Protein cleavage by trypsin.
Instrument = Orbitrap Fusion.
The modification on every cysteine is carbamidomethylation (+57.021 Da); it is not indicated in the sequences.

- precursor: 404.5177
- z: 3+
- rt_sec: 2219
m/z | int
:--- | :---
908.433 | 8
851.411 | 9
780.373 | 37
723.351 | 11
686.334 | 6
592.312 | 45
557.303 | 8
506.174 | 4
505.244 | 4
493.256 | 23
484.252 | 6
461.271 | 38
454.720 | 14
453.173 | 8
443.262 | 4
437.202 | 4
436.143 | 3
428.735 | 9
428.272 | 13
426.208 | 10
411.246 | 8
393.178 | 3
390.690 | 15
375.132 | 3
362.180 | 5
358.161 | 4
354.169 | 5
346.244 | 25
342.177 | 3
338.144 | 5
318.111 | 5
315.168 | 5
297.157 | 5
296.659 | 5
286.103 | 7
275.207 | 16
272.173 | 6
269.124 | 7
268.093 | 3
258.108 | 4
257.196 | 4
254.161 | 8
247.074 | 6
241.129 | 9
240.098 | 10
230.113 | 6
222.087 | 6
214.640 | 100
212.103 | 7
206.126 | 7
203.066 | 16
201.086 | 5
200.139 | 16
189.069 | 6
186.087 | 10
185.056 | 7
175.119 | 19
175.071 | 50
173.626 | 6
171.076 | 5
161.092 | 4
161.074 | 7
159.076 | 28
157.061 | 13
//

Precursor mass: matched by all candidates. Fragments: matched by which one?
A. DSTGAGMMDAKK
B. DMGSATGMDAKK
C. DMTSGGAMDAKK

Answer: A, DSTGAGMMDAKK.

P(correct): 99%
Ion assignments:
a2	175.071
y5	592.312
y4	461.271
y7	780.373
int. TG	159.076
y3	346.244
y2	275.207
int. AK	200.139
b2	203.066
y7(2+)	390.690
y9(2+)	454.720
y6	723.351
y8(2+)	426.208
int. GAG	186.087
y8	851.411
y9	908.433
b2-18	185.056
b3-18	286.103
int. GM-28	161.074
int. TGA-18	212.103
int. GM	189.069
int. MD	247.074
int. TGA	230.113
y3(2+)	173.626
int. MDA	318.111
y6(2+)	362.180
y5(2+)	296.659
int. DAK	315.168
y4-18	443.262
y2-18	257.196
y10(2+)	505.244